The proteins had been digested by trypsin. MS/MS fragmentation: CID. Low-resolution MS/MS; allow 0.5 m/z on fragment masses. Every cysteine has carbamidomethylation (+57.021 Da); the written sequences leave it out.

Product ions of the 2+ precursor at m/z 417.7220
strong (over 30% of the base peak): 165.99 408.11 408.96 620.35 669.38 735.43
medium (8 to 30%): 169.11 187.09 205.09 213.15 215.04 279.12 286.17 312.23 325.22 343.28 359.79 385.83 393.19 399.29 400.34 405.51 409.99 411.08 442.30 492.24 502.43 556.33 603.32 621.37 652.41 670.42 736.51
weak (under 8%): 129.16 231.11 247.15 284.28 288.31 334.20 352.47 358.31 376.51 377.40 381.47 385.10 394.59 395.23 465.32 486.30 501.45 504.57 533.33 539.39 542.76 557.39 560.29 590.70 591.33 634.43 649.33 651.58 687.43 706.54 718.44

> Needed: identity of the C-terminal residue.
Methionine (M).

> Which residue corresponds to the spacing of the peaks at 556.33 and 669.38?
Observed 113.05, residue mass 113.08, matched to leucine or isoleucine (L/I).

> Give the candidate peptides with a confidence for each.
VDKVNIM(ox)
Est. probability: 99%

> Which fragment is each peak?
165.99 y1, 279.12 y2, 393.19 y3, 492.24 y4, 620.35 y5, 735.43 y6, 215.04 b2, 343.28 b3, 442.30 b4, 556.33 b5, 669.38 b6, 603.32 y5-NH3, 718.44 y6-NH3, 325.22 b3-H2O, 652.41 b6-NH3, 187.09 a2, 408.96 parent-H2O^2, 557.39 b5+i, 621.37 y5+i, 670.42 b6+i, 736.51 y6+i

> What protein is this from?
Large ribosomal subunit protein uL23 (rplW, P42924), residues 51 to 57.

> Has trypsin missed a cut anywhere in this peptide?
1 missed, following K3.